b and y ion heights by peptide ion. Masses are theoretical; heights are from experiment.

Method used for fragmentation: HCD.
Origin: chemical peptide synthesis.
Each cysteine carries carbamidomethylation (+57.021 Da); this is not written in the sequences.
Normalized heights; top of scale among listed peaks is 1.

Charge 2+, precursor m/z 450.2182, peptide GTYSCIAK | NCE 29
• pic 147.11 intensité 0.226 <y1>
• pic 159.08 intensité 0.311 <b2>
• pic 218.15 intensité 0.160 <y2>
• pic 331.23 intensité 0.055 <y3>
• pic 371.18 intensité 0.270 <y6^2+>
• pic 421.71 intensité 0.060 <y7^2+>
• pic 491.26 intensité 0.172 <y4>
• pic 578.30 intensité 0.740 <y5>
• pic 741.36 intensité 1.000 <y6>

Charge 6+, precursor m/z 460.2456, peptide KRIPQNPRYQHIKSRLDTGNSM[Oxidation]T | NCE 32
• pic 120.07 intensité 1.000 <y1>
• pic 473.60 intensité 0.215 <b11^3+>
• pic 577.33 intensité 0.437 <b9^2+>
• pic 641.36 intensité 0.677 <b10^2+>
• pic 709.89 intensité 0.920 <b11^2+>
• pic 763.76 intensité 0.547 <b19^3+>
• pic 801.78 intensité 0.288 <b20^3+>

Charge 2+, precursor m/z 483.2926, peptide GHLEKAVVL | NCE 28
• pic 132.10 intensité 1.000 <y1>
• pic 195.09 intensité 0.886 <b2>
• pic 231.17 intensité 0.449 <y2>
• pic 308.17 intensité 0.321 <b3>
• pic 368.21 intensité 0.546 <b7^2+>
• pic 417.75 intensité 0.596 <b8^2+>
• pic 437.21 intensité 0.147 <b4>
• pic 454.78 intensité 0.141 <y8^2+>
• pic 529.37 intensité 0.084 <y5>
• pic 565.31 intensité 0.111 <b5>
• pic 636.35 intensité 0.372 <b6>
• pic 658.41 intensité 0.175 <y6>
• pic 735.41 intensité 0.885 <b7>
• pic 771.50 intensité 0.289 <y7>
• pic 834.48 intensité 0.156 <b8>

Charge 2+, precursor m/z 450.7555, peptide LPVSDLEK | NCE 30
• pic 147.11 intensité 0.037 <y1>
• pic 211.14 intensité 0.058 <b2>
• pic 276.16 intensité 0.012 <y2>
• pic 310.21 intensité 0.008 <b3>
• pic 345.69 intensité 0.005 <y6^2+>
• pic 389.24 intensité 0.030 <y3>
• pic 394.21 intensité 1.000 <y7^2+>
• pic 397.24 intensité 0.002 <b4>
• pic 504.27 intensité 0.011 <y4>
• pic 512.27 intensité 0.021 <b5>
• pic 591.30 intensité 0.139 <y5>
• pic 625.36 intensité 0.004 <b6>
• pic 690.37 intensité 0.156 <y6>
• pic 754.40 intensité 0.004 <b7>
• pic 787.42 intensité 0.157 <y7>

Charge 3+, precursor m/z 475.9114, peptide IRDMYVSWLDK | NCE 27
• pic 147.11 intensité 0.072 <y1>
• pic 193.11 intensité 0.009 <b3^2+>
• pic 258.63 intensité 0.017 <b4^2+>
• pic 262.14 intensité 0.190 <y2>
• pic 270.19 intensité 0.011 <b2>
• pic 281.16 intensité 0.016 <y4^2+>
• pic 324.67 intensité 0.074 <y5^2+>
• pic 340.17 intensité 0.030 <b5^2+>
• pic 374.21 intensité 0.024 <y6^2+>
• pic 375.22 intensité 0.297 <y3>
• pic 385.22 intensité 0.112 <b3>
• pic 389.70 intensité 0.005 <b6^2+>
• pic 433.22 intensité 0.035 <b7^2+>
• pic 455.74 intensité 0.005 <y7^2+>
• pic 516.26 intensité 0.383 <b4>
• pic 561.30 intensité 0.223 <y4>
• pic 582.80 intensité 0.004 <b9^2+>
• pic 648.34 intensité 0.961 <y5>
• pic 679.32 intensité 1.000 <b5>
• pic 747.40 intensité 0.211 <y6>
• pic 778.39 intensité 0.168 <b6>
• pic 865.42 intensité 0.039 <b7>
• pic 910.47 intensité 0.022 <y7>
• pic 1051.50 intensité 0.008 <b8>

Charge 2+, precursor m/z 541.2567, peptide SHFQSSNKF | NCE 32
• pic 166.09 intensité 0.071 <y1>
• pic 225.10 intensité 1.000 <b2>
• pic 294.18 intensité 0.124 <y2>
• pic 372.17 intensité 0.331 <b3>
• pic 408.22 intensité 0.034 <y3>
• pic 458.72 intensité 0.021 <b8^2+>
• pic 495.26 intensité 0.039 <y4>
• pic 497.74 intensité 0.082 <y8^2+>
• pic 500.23 intensité 0.180 <b4>
• pic 582.29 intensité 0.093 <y5>
• pic 587.26 intensité 0.109 <b5>
• pic 674.29 intensité 0.079 <b6>
• pic 710.35 intensité 0.113 <y6>
• pic 788.33 intensité 0.104 <b7>
• pic 857.42 intensité 0.417 <y7>
• pic 916.43 intensité 0.020 <b8>

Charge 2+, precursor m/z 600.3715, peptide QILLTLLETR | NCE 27
• pic 175.12 intensité 0.026 <y1>
• pic 242.15 intensité 0.317 <b2>
• pic 276.17 intensité 0.157 <y2>
• pic 355.23 intensité 0.187 <b3>
• pic 366.72 intensité 0.014 <y6^2+>
• pic 405.21 intensité 0.155 <y3>
• pic 423.26 intensité 0.019 <y7^2+>
• pic 468.32 intensité 0.037 <b4>
• pic 479.80 intensité 0.027 <y8^2+>
• pic 518.29 intensité 0.322 <y4>
• pic 569.37 intensité 0.021 <b5>
• pic 631.38 intensité 0.412 <y5>
• pic 682.45 intensité 0.012 <b6>
• pic 732.43 intensité 1.000 <y6>
• pic 795.53 intensité 0.006 <b7>
• pic 845.51 intensité 0.551 <y7>
• pic 924.58 intensité 0.005 <b8>
• pic 958.59 intensité 0.857 <y8>
• pic 1071.68 intensité 0.034 <y9>

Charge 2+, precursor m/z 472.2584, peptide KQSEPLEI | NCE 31
• pic 132.10 intensité 0.953 <y1>
• pic 237.12 intensité 0.018 <b4^2+>
• pic 257.16 intensité 0.097 <b2>
• pic 261.14 intensité 0.101 <y2>
• pic 285.65 intensité 0.094 <b5^2+>
• pic 342.19 intensité 0.013 <b6^2+>
• pic 344.19 intensité 0.051 <b3>
• pic 471.28 intensité 0.070 <y4>
• pic 473.24 intensité 0.956 <b4>
• pic 570.29 intensité 0.543 <b5>
• pic 683.37 intensité 1.000 <b6>
• pic 812.41 intensité 0.558 <b7>

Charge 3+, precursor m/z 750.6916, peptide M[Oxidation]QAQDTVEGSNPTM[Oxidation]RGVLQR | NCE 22
• pic 276.10 intensité 0.455 <b2>
• pic 347.14 intensité 0.278 <b3>
• pic 475.20 intensité 0.114 <b4>
• pic 537.30 intensité 0.107 <y9^2+>
• pic 590.22 intensité 0.096 <b5>
• pic 666.35 intensité 0.148 <y12^2+>
• pic 730.87 intensité 0.317 <y13^2+>
• pic 780.40 intensité 0.120 <y14^2+>
• pic 830.93 intensité 0.124 <y15^2+>
• pic 888.44 intensité 0.371 <y16^2+>
• pic 952.47 intensité 0.485 <y17^2+>
• pic 987.99 intensité 1.000 <y18^2+>
• pic 1052.02 intensité 0.070 <y19^2+>

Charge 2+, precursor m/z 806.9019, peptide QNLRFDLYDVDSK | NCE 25
• pic 147.11 intensité 0.302 <y1>
• pic 234.14 intensité 1.000 <y2>
• pic 349.17 intensité 0.345 <y3>
• pic 448.24 intensité 0.473 <y4>
• pic 583.29 intensité 0.119 <b9^2+>
• pic 774.39 intensité 0.457 <b6>
• pic 839.41 intensité 0.243 <y7>
• pic 1050.54 intensité 0.096 <b8>
• pic 1165.56 intensité 0.553 <b9>
• pic 1264.63 intensité 0.252 <b10>
• pic 1379.66 intensité 0.678 <b11>